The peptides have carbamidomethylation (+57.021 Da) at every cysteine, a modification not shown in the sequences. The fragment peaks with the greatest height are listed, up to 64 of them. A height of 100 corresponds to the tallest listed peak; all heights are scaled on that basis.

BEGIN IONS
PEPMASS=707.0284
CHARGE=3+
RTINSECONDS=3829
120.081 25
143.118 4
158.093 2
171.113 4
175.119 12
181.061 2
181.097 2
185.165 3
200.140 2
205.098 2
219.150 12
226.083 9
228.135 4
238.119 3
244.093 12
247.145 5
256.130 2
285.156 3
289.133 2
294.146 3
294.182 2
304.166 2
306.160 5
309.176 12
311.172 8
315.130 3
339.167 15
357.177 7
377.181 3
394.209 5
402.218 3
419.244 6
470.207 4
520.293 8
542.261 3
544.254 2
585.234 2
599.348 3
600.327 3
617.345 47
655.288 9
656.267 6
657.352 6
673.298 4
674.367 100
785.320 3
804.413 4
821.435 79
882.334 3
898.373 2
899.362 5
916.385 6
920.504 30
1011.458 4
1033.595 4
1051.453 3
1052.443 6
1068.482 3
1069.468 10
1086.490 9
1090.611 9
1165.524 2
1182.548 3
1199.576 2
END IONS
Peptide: ENLMNAENLGIVFGPTLMR (99%)
Mods: none
Share of listed intensity explained: 90%
Fragment annotation:
175.119	y1
306.160	y2
419.244	y3
520.293	y4
617.345	y5
309.176	y5²⁺
674.367	y6
821.435	y7
920.504	y8
1033.595	y9
1090.611	y10
244.093	b2
357.177	b3
673.298	b6
916.385	b8
1086.490	b10
1199.576	b11
158.093	y1-NH3
289.133	y2-NH3
402.218	y3-NH3
804.413	y7-NH3
226.083	b2-H2O
339.167	b3-H2O
470.207	b4-H2O
585.234	b5-NH3
655.288	b6-H2O
656.267	b6-NH3
785.320	b7-NH3
898.373	b8-H2O
899.362	b8-NH3
1011.458	b9-H2O
1068.482	b10-H2O
1069.468	b10-NH3
1182.548	b11-NH3
143.118	internal LG-CO
171.113	internal LG
200.140	internal NL-CO
205.098	internal FG
219.150	internal VF-CO
228.135	internal NL
238.119	internal GPT-H2O
247.145	internal VF
256.130	internal GPT
285.156	internal NLG
304.166	internal VFG
315.130	internal NAE
120.081	immonium F

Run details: The sample was taken from Homo sapiens. Protease for the digest: trypsin. The experiment used HCD for fragmentation.